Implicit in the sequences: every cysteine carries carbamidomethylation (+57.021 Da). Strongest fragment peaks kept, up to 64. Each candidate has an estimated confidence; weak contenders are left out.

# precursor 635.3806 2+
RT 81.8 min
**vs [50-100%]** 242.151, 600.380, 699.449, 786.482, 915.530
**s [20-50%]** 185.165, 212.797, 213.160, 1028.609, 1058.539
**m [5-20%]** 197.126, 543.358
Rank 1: AAVLESVGGVVLR
Chance of being right: 99%
Mods: none; Formula: C56H100N16O17; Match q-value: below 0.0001; Measured neutral mass: 1268.747 Da
Matched peaks:
185.165  int VL-CO
213.160  int VL
242.151  b3
543.358  y5
600.380  y6
699.449  y7
786.482  y8
915.530  y9
1028.609  y10

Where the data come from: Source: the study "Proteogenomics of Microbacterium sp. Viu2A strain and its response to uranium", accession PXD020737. Species: Microbacterium sp. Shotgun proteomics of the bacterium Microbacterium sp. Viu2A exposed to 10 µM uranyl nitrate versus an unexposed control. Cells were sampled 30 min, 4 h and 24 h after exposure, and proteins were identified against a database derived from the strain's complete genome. Experimental condition: strain: Viu2A. Protein cleavage by trypsin. Analysis was carried out on Q Exactive HF.